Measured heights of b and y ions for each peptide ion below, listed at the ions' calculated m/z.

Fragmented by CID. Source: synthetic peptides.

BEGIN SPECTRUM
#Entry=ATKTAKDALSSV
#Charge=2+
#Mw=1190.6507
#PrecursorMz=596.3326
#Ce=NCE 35
mz height Annotation
173.092 15 b2
205.118 163 y2
292.150 205 y3
301.187 143 b3
360.200 3 y7 2+
394.219 30 b8 2+
402.235 197 b4
405.234 59 y4
446.243 38 y9 2+
450.761 124 b9 2+
473.272 269 b5
476.271 173 y5
494.277 260 b10 2+
510.290 999 y10 2+
537.793 418 b11 2+
560.814 199 y11 2+
601.367 55 b6
716.394 147 b7
719.393 228 y7
787.431 191 b8
790.430 444 y8
891.478 855 y9
900.515 929 b9
987.547 373 b10
1019.573 103 y10
1074.579 23 b11
1120.621 1 y11
END SPECTRUM

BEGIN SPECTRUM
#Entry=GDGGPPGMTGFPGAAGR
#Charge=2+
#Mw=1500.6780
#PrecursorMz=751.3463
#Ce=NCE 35
mz height Annotation
230.077 1 b3
232.140 17 y2
287.099 7 b4
303.178 36 y3
374.215 9 y4
384.151 16 b5
417.217 6 y9 2+
431.236 22 y5
481.204 10 b6
482.737 7 y10 2+
511.248 9 y11 2+
528.289 652 y6
538.226 26 b7
559.774 15 y12 2+
608.301 999 y13 2+
636.811 84 y14 2+
665.322 152 y15 2+
669.266 120 b8
675.357 64 y7
722.836 28 y16 2+
732.379 193 y8
770.314 41 b9
827.335 28 b10
833.426 270 y9
964.467 62 y10
974.404 230 b11
1021.488 58 y11
1071.456 8 b12
1118.541 88 y12
1128.478 9 b13
1199.515 28 b14
1215.594 23 y13
1270.552 38 b15
1272.615 4 y14
1327.574 19 b16
1329.637 3 y15
END SPECTRUM

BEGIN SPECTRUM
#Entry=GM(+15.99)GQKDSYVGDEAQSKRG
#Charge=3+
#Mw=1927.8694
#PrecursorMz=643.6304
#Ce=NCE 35
mz height Annotation
205.064 34 b2
224.137 5 y4 2+
232.140 90 y2
262.086 23 b3
288.167 30 y5 2+
317.137 2 b6 2+
323.685 248 y6 2+
360.235 88 y3
388.206 468 y7 2+
390.144 89 b4
442.184 47 b8 2+
445.720 158 y8 2+
447.267 514 y4
474.231 320 y9 2+
491.719 25 b9 2+
518.239 41 b5
520.229 21 b10 2+
523.765 352 y10 2+
575.326 999 y5
577.743 114 b11 2+
605.297 120 y11 2+
633.266 138 b6
646.363 53 y6
648.813 80 y12 2+
677.783 33 b13 2+
706.326 439 y13 2+
720.298 102 b7
741.812 60 b14 2+
770.374 533 y14 2+
775.406 260 y7
785.328 43 b15 2+
834.403 49 y15 2+
849.375 39 b16 2+
862.914 858 y16 2+
883.361 463 b8
890.433 182 y8
927.426 6 b17 2+
936.431 8 y17 2+
947.454 822 y9
982.430 236 b9
1039.451 52 b10
1046.522 97 y10
1154.478 172 b11
1209.586 2 y11
1283.521 61 b12
1296.618 19 y12
1354.558 24 b13
1411.645 7 y13
1482.617 5 b14
END SPECTRUM

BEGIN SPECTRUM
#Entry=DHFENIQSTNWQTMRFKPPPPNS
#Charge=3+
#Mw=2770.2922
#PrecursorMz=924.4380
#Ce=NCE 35
mz height Annotation
317.146 28 y3
322.127 9 b5 2+
400.162 102 b3
414.198 125 y4
442.237 42 y8 2+
486.215 24 b8 2+
511.251 121 y5
520.288 23 y9 2+
529.204 79 b4
536.738 20 b9 2+
593.760 27 b10 2+
608.304 362 y6
636.332 40 y11 2+
643.247 108 b5
700.361 68 y12 2+
736.399 62 y7
756.331 259 b6
793.401 155 y13 2+
801.353 158 b13 2+
850.422 237 y14 2+
866.873 473 b14 2+
883.467 157 y8
884.390 276 b7
900.946 156 y15 2+
944.462 336 y16 2+
944.923 336 b15 2+
971.422 36 b8
1008.491 596 y17 2+
1018.458 59 b16 2+
1039.568 45 y9
1065.033 369 y18 2+
1072.469 80 b9
1082.505 217 b17 2+
1122.055 443 y19 2+
1131.031 73 b18 2+
1170.609 44 y10
1179.558 47 b19 2+
1186.576 639 y20 2+
1228.084 30 b20 2+
1260.110 999 y21 2+
1271.656 72 y11
1276.611 19 b21 2+
1328.640 11 y22 2+
1333.632 4 b22 2+
1372.592 25 b11
1399.715 71 y12
1500.650 18 b12
1585.794 14 y13
1601.698 1 b13
1699.837 8 y14
1732.738 4 b14
1887.917 3 y16
1888.839 2 b15
END SPECTRUM

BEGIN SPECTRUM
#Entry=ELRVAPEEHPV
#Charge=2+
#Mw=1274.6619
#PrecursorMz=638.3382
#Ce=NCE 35
mz height Annotation
215.139 315 y2
243.134 1 b2
285.174 1 b5 2+
352.198 41 y3
354.172 2 y6 2+
398.222 3 b7 2+
399.235 36 b3
439.224 11 y8 2+
481.241 159 y4
498.303 22 b4
517.275 264 y9 2+
531.272 670 b9 2+
569.341 147 b5
573.817 646 y10 2+
579.799 132 b10 2+
610.283 37 y5
666.393 25 b6
707.336 113 y6
778.373 44 y7
795.436 463 b7
877.441 31 y8
924.479 511 b8
1033.542 30 y9
1061.537 999 b9
1146.627 1 y10
1158.590 1 b10
END SPECTRUM